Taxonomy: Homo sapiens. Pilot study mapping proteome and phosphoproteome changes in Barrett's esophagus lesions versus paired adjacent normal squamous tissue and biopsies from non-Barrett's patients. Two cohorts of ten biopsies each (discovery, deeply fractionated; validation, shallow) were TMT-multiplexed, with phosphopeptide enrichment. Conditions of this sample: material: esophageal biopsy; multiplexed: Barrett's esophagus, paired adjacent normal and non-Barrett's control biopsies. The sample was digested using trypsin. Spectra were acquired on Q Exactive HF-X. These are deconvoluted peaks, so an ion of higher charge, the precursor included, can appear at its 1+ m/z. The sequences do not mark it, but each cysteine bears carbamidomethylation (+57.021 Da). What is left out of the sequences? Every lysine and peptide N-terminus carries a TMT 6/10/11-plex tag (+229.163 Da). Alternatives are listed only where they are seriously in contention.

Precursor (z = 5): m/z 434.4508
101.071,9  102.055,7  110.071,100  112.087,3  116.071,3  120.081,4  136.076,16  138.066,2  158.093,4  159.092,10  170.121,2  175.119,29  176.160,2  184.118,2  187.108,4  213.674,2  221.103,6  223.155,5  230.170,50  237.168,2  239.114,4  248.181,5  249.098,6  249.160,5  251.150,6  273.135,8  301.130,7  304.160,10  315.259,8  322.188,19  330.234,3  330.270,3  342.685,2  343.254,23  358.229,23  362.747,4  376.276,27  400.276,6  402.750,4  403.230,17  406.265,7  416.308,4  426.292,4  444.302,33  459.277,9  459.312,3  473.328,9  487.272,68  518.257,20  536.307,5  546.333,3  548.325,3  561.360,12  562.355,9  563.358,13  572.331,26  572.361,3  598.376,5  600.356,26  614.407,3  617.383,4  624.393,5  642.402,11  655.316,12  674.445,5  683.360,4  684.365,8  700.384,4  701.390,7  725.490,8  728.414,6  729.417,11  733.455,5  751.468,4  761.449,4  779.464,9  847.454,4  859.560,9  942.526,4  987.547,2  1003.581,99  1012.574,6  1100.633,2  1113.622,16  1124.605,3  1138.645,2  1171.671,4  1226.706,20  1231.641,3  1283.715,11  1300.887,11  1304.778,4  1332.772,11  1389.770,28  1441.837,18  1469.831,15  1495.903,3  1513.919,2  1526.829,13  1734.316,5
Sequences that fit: {"LTPTHYLTKHDVER": "99%"}
Molecular formula: C92[13C]8H160N24[15N]2O27 | Monoisotopic mass: 2167.2155 Da | Mass error: +1.0 ppm | Bonds covered: 12 of 13 | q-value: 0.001 | Protein: Dolichyl-diphosphooligosaccharide--protein glycosyltransferase subunit 2 (RPN2, P04844) | Residues: 23-36 | Organism: Homo sapiens | Specificity: one end was not made by the enzyme | Order not shown by the fragments: P3-T4
Interpreted peaks: 175.12 -> y(1), 304.16 -> y(2), 403.23 -> y(3), 518.26 -> y(4), 655.32 -> y(5), 1012.57 -> y(6), 1113.62 -> y(7), 1226.71 -> y(8), 1389.77 -> y(9), 1526.83 -> y(10), 343.25 -> b(1), 444.30 -> b(2), 642.40 -> b(4), 779.46 -> b(5), 942.53 -> b(6), 1513.92 -> b(9), 158.09 -> y(1)-NH3, 426.29 -> b(2)-H2O, 624.39 -> b(4)-H2O, 761.45 -> b(5)-H2O, 1138.65 -> b(8)-H2O, 1495.90 -> b(9)-H2O, 315.26 -> a(1), 416.31 -> a(2), 614.41 -> a(4), 751.47 -> a(5), 102.06 -> imm E, 110.07 -> imm H, 112.09 -> imm R-NH3, 136.08 -> imm Y, 230.17 -> tag ion